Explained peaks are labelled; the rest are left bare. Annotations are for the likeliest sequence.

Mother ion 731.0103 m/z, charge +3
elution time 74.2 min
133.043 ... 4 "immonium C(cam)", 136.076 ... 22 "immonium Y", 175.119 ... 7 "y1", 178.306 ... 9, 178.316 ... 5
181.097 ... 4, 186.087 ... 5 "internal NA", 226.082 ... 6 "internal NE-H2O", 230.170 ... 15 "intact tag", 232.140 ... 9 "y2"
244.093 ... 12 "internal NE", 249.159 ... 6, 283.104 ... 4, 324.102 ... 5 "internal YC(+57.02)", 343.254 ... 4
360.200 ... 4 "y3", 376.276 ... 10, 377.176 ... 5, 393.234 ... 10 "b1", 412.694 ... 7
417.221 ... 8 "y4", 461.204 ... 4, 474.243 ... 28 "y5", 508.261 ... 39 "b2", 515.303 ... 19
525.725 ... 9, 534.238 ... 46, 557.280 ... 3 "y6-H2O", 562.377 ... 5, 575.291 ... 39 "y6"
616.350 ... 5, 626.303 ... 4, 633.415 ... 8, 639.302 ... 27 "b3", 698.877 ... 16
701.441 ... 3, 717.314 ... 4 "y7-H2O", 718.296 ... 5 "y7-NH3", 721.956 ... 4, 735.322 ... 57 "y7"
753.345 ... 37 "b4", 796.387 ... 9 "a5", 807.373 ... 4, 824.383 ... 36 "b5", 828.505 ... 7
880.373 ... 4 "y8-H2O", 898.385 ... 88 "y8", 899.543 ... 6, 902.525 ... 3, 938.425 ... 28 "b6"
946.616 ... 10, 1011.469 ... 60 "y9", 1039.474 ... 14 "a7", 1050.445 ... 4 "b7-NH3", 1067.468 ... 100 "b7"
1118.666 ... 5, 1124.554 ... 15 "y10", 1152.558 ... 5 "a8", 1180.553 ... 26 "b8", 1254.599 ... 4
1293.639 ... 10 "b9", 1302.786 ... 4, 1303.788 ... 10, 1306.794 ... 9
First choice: (+229.16)-YN(+0.98)MNANEILYC(+57.02)TGGQGR (0.99)
Modifications: a TMT 6/10/11-plex tag on the N-terminus, deamidation on N2 and carbamidomethylation on C11; Mass error: +2.5 ppm; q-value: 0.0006; Precursor neutral mass: 2190.009 Da; Residues the ladder does not order: none

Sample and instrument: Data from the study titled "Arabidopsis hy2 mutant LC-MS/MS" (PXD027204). Origin (species): Arabidopsis thaliana. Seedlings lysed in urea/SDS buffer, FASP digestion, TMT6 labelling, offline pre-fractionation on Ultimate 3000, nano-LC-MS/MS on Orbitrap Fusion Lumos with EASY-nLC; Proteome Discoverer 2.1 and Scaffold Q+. Experimental condition: strain: Col-4; material: seedlings; genotype: wild type; medium: half-strength Murashige and Skoog, 1% sucrose, agar; fraction: 5. Proteins were proteolysed with trypsin. Instrument used: Orbitrap Fusion Lumos. Fragmentation used: HCD.